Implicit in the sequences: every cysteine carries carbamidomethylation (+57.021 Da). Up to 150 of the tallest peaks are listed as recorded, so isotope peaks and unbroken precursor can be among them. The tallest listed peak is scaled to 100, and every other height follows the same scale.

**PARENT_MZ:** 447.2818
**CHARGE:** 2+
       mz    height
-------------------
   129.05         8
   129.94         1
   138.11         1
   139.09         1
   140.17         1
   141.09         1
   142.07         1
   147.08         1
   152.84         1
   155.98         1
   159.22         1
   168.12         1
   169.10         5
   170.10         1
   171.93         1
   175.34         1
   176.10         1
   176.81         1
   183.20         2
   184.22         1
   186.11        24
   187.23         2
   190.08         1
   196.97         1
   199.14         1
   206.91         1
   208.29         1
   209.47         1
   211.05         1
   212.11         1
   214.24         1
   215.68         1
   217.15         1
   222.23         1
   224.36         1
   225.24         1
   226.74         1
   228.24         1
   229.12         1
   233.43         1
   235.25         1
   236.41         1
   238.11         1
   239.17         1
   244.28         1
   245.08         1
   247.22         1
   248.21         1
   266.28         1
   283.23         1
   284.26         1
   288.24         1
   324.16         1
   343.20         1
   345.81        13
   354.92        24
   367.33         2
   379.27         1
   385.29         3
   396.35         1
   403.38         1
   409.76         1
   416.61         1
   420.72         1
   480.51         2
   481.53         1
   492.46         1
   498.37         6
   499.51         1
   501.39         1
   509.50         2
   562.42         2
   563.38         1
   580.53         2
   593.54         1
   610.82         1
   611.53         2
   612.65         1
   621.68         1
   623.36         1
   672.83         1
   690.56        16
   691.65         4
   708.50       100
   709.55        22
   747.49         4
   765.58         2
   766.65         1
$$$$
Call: GKPIITHK
Posterior probability: 0.99
Chemical formula: C41H72N12O10
Error: -0.4 ppm
Explained intensity: 85%
Bond coverage: 4 of 7
Protein's organism: Bacillus subtilis
Neutral mass: 892.549 Da
Peak annotations: y_6 (708.50), b_2 (186.11), y_6^2+ (354.92), y_6 isotope (709.55), y_6-H2O (690.56), y_6-H2O^2+ (345.81), y_1-H2O (129.05), y_4 (498.37), b_2-NH3 (169.10), b_7 (747.49), y_6-H2O isotope (691.65), y_3 (385.29), y_4-H2O (480.51), y_4 isotope (499.51)

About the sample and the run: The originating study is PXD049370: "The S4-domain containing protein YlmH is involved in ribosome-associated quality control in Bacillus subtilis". Organism: Bacillus subtilis subsp. subtilis str. 168. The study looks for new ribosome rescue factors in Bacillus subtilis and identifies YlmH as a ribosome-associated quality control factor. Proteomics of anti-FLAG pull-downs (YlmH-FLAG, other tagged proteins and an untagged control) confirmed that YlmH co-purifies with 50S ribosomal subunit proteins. The enzyme used for digestion was trypsin. Measured on Q Exactive Plus. Fragments were measured at unit resolution, so match them within 0.5 m/z.